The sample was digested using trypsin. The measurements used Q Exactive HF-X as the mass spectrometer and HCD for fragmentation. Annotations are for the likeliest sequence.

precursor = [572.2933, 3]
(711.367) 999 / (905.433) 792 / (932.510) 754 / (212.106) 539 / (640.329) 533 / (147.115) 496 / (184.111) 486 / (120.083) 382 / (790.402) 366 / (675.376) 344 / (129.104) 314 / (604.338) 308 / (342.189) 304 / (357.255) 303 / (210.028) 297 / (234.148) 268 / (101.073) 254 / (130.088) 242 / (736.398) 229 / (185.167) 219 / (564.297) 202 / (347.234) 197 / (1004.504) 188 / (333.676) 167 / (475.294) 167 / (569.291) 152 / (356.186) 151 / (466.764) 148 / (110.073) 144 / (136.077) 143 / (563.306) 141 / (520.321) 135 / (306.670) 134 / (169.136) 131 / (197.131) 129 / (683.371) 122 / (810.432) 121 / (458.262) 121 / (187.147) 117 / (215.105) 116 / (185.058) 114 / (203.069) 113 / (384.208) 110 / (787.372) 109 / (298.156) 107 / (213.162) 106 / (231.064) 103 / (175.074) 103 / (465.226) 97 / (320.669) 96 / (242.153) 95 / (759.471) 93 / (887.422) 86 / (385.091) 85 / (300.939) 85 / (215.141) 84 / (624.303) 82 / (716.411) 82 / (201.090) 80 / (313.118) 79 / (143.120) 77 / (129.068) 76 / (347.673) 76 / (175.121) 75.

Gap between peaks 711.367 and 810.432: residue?
Measured gap 99.065 versus residue mass 99.068: a match to valine (V).

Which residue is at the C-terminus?
That is lysine (K).

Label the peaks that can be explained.
y1 = 147.115, y2 = 234.148, y3 = 347.234, y4 = 475.294, y5 = 604.338, y6 = 675.376, y7 = 790.402, y8 = 905.433, y9 = 1004.504, b3 = 384.208, b5 = 569.291, b6 = 640.329, b6^2+ = 320.669, b7 = 711.367, b7^2+ = 356.186, b8 = 810.432, y1-H2O = 129.104, y1-NH3 = 130.088, y8-H2O = 887.422, b7-NH3^2+ = 347.673, a7 = 683.371, internal AE = 201.090, internal DD-CO = 203.069, internal VD = 215.105, internal DD = 231.064, internal QL = 242.153, Q immonium = 101.073, H immonium = 110.073, F immonium = 120.083

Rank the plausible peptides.
  FVHGQAAVDDAEQLSK (prob. 99%)

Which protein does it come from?
Tyrosine--tRNA ligase (tyrS, A0AB35FZJ7, Leuconostoc gelidum), residues 301 to 316 (shared; other genes: 1).

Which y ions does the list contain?
y1, y2, y3, y4, y5, y6, y7, y8 and y9.